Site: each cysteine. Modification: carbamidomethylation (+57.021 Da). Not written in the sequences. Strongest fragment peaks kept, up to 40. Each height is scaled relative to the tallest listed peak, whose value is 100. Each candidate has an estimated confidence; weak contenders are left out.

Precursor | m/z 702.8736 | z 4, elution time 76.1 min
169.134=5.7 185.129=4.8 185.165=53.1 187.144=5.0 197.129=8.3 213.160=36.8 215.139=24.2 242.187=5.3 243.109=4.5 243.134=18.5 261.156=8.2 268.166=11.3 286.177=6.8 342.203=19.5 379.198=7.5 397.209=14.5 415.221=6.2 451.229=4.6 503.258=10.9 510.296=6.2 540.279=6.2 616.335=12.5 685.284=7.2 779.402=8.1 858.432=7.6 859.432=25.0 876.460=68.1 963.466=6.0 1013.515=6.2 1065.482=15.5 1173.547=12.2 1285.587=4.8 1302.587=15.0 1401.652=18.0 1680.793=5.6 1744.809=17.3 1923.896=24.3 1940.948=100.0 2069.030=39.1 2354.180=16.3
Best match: VLEIATIKPVTNQVECHPYLNQNK [99%]
Modifications: only the fixed ones
Chemical formula: C124H202N34O38S
Monoisotopic mass: 2807.4640 Da
Backbone bonds with an ion: 15 of 23
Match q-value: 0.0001
Protein match: NADP-dependent oxidoreductase domain-containing protein (g.15371, A0A1B6GJ45)
Measured neutral mass: 2807.465 Da
Stretches of unproven order: V1-L2, A5-I7, P9-V10, T11-Q13, N21-Q22, N23-K24
Explained peaks:
261.156,y_2
503.258,y_4
616.335,y_5
779.402,y_6
876.460,y_7
1013.515,y_8
1173.547,y_9
1302.587,y_10
1401.652,y_11
1744.809,y_14
1940.948,y_16
2069.030,y_17
2354.180,y_20
213.160,b_2
342.203,b_3
859.432,y_7-NH3
1923.896,y_16-NH3
185.165,a_2
169.134,internal PV-CO
185.129,internal IA
187.144,internal TI-CO
197.129,internal PV
215.139,internal TI
242.187,internal IK
243.109,internal NQ
243.134,internal LE
268.166,internal IAT-H2O
286.177,internal IAT
415.221,internal EIAT
540.279,internal PVTNQ

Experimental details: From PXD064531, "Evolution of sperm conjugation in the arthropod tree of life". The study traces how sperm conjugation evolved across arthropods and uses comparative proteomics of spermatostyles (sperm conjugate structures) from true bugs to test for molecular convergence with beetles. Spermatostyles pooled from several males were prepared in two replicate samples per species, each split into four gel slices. Experimental condition: organism: Cuerna striata; material: spermatostyles (pooled from several males); extract: SDS-PAGE gel slice, in-gel tryptic digest; fraction: gel slice 3. Digestion enzyme: trypsin. Spectra were acquired on Orbitrap Fusion Lumos.